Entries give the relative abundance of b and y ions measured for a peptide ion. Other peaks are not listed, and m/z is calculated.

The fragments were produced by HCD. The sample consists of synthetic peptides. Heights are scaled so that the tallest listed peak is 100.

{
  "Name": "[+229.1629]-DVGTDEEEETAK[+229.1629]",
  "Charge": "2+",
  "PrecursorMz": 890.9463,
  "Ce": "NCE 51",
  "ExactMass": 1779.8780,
  "peaks": [[345.1971, 100, "b1"], [376.2757, 16, "y1"], [444.2656, 9, "b2"], [447.3128, 5, "y2"], [501.2870, 8, "b3"], [548.3605, 5, "y3"], [602.3347, 3, "b4"], [717.3616, 14, "b5"], [806.4457, 1, "y5"], [846.4042, 4, "b6"], [975.4468, 3, "b7"]]
}

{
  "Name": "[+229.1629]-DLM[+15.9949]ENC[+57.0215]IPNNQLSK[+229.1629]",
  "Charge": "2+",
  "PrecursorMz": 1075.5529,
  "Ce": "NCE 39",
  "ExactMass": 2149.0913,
  "peaks": [[345.1971, 69, "b1"], [376.2757, 38, "y1"], [458.2812, 40, "b2"], [463.3078, 57, "y2"], [515.2982, 4, "y7^2"], [576.3918, 26, "y3"], [605.3166, 9, "b3"], [704.4504, 14, "y4"], [818.4933, 10, "y5"], [848.4022, 5, "b5"], [932.5363, 8, "y6"], [1008.4328, 14, "b6"], [1029.5890, 100, "y7"], [1121.5168, 6, "b7"], [1142.6731, 6, "y8"], [1302.7037, 3, "y9"], [1416.7467, 3, "y10"]]
}

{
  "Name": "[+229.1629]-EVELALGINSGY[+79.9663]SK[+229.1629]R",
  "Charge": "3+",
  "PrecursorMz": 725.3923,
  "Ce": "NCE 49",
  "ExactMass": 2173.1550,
  "peaks": [[175.1190, 33, "y1"], [266.6920, 1, "y2^2"], [310.2081, 2, "y3^2"], [359.2128, 76, "b1"], [458.2812, 35, "b2"], [460.2336, 1, "y5^2"], [503.7497, 2, "y6^2"], [532.3768, 3, "y2"], [560.7711, 1, "y7^2"], [587.3238, 100, "b3"], [619.4089, 2, "y3"], [700.4079, 49, "b4"], [771.4450, 41, "b5"], [884.5291, 7, "b6"], [919.4600, 2, "y5"], [941.5505, 8, "b7"], [1006.4920, 2, "y6"], [1120.5349, 1, "y7"], [1168.6775, 1, "b9"], [1290.6405, 2, "y9"]]
}

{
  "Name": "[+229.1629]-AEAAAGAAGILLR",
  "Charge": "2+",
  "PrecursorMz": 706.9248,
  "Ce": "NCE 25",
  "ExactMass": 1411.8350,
  "peaks": [[175.1190, 100, "y1"], [288.2030, 8, "y2"], [301.2073, 55, "b1"], [401.2871, 13, "y3"], [430.2499, 74, "b2"], [501.2870, 48, "b3"], [571.3926, 15, "y5"], [572.3242, 44, "b4"], [643.3613, 36, "b5"], [700.3827, 48, "b6"], [713.4669, 11, "y7"], [770.4883, 48, "y8"], [771.4199, 30, "b7"], [841.5254, 54, "y9"], [842.4570, 28, "b8"], [899.4784, 47, "b9"], [912.5625, 51, "y10"], [983.5997, 72, "y11"], [1012.5625, 48, "b10"], [1112.6422, 48, "y12"], [1125.6465, 34, "b11"], [1238.7306, 53, "b12"]]
}

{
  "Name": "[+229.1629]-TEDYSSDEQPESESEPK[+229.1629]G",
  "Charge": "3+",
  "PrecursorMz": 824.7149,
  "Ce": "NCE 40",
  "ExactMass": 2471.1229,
  "peaks": [[265.6786, 3, "y3^2"], [331.2179, 5, "b1"], [433.2972, 10, "y2"], [460.2605, 8, "b2"], [530.3500, 100, "y3"], [575.2874, 52, "b3"], [659.3926, 7, "y4"], [738.3508, 23, "b4"], [746.4246, 17, "y5"], [825.3828, 14, "b5"], [875.4672, 5, "y6"], [912.4148, 6, "b6"], [962.4992, 12, "y7"], [1027.4418, 35, "b7"], [1091.5417, 3, "y8"], [1156.4844, 15, "b8"], [1188.5946, 7, "y9"], [1284.5430, 9, "b9"]]
}

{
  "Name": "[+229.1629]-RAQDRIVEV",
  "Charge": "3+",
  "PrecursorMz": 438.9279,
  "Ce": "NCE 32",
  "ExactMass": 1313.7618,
  "peaks": [[118.0863, 80, "y1"], [193.6393, 30, "b1^2"], [247.1288, 10, "y2"], [350.7006, 100, "b4^2"], [428.7512, 40, "b5^2"], [485.2932, 10, "b6^2"], [599.3487, 30, "b8^2"], [615.3824, 30, "y5"], [929.5051, 20, "y8"]]
}

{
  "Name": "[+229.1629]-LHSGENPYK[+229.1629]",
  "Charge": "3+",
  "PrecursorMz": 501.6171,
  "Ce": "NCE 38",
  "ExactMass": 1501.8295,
  "peaks": [[240.6602, 17, "b2^2"], [270.1732, 11, "y2^2"], [284.1762, 12, "b3^2"], [312.6870, 17, "b4^2"], [318.6996, 24, "y3^2"], [343.2543, 26, "b1"], [376.2757, 100, "y1"], [377.2083, 19, "b5^2"], [434.2297, 18, "b6^2"], [480.3132, 24, "b2"], [539.3391, 56, "y2"], [567.3452, 9, "b3"], [624.3667, 9, "b4"], [636.3918, 57, "y3"], [750.4348, 4, "y4"], [753.4092, 9, "b5"], [867.4522, 10, "b6"]]
}